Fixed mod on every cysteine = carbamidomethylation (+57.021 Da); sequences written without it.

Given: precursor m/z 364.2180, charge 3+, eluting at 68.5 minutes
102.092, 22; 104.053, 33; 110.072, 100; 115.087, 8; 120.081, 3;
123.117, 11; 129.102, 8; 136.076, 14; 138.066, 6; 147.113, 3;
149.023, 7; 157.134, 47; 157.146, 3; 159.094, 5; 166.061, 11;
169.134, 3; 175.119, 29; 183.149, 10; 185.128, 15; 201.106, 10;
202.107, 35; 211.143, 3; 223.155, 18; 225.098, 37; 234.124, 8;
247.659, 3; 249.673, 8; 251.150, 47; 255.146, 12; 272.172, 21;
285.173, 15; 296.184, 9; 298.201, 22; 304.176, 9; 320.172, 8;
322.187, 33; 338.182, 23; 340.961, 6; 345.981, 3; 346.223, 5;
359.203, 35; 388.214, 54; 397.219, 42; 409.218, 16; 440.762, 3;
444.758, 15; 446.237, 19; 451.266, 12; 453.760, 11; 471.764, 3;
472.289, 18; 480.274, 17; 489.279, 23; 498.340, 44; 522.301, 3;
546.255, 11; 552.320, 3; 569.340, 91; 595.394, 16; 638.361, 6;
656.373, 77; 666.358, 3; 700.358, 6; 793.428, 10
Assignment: LALHSPLSPR [99%]
Modifications: none; Formula: C49H83N15O13; Calculated monoisotopic mass: 1089.6295 Da; Error: +2.5 ppm; Matched intensity: 69%; Neutral mass: 1089.632 Da; Residues the ladder does not order: none
Peak assignments:
110.072  imm H
157.134  a2+
175.119  y1+
183.149  internal PL-CO
185.128  b2+
211.143  internal PL
223.155  internal LH-CO
225.098  internal HS
251.150  internal LH
255.146  y2-NH3+
272.172  y2+
285.173  y5++
320.172  internal LHS-H2O
322.187  internal ALH
338.182  internal LHS
359.203  y3+
388.214  y7-H2O++
397.219  y7++
409.218  internal ALHS
444.758  y8-H2O++
453.760  y8++
472.289  y4+
480.274  y9-H2O++
489.279  y9++
522.301  b5+
569.340  y5+
638.361  y6-H2O+
656.373  y6+
793.428  y7+

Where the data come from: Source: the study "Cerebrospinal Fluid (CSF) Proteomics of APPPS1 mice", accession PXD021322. The specimen is from Mus musculus. Sample conditions: material: cerebrospinal fluid; time: adult. Digestion protease: trypsin. Setup: Q Exactive, HCD.